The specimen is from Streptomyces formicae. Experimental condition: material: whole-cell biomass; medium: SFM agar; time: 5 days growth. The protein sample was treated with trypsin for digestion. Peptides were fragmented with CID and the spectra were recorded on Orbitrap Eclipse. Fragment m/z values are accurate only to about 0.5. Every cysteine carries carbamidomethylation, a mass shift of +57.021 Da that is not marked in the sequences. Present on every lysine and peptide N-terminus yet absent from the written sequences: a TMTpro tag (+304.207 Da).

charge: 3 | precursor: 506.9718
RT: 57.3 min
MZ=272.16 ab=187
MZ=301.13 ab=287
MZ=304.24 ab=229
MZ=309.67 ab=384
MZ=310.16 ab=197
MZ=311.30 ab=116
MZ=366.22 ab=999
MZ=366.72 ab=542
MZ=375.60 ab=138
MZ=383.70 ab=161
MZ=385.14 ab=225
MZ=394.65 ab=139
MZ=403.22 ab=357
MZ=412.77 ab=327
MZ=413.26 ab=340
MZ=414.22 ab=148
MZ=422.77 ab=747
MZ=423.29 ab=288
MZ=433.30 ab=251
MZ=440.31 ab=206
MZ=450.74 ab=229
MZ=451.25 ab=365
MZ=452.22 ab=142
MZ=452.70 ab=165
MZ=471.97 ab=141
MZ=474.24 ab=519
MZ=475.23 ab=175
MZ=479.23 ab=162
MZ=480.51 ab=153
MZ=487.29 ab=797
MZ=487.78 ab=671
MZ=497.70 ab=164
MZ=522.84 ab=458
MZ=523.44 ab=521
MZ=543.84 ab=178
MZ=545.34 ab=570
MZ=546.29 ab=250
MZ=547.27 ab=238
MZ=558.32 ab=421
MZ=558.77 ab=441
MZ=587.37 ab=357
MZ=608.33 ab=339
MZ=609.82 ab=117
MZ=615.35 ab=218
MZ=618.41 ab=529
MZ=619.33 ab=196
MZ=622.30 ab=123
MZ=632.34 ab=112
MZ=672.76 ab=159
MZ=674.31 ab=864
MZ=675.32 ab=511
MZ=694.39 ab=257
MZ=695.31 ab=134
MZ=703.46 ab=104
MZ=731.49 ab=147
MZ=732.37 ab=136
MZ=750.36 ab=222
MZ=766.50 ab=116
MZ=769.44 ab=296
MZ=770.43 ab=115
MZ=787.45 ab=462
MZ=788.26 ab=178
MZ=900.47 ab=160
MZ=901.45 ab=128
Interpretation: VLTGGGFTPLPR (confidence 90%)
Mods: only the fixed ones | Theoretical neutral mass: 1517.8891 Da | Explained intensity: 17% | From protein: Peptide synthetase (KY5_3450c, A0A291QA83) | Organism: Streptomyces formicae | Residues whose order the peaks leave open: L2-T3, G6-P9, P11-R12
Fragment annotation: y2 at 272.16; y3 at 385.14; y8^2+ at 422.77; y9^2+ at 451.25; y11^2+ at 558.32; b3 at 618.41; b3 13C at 619.33; y7 at 787.45; y7 13C at 788.26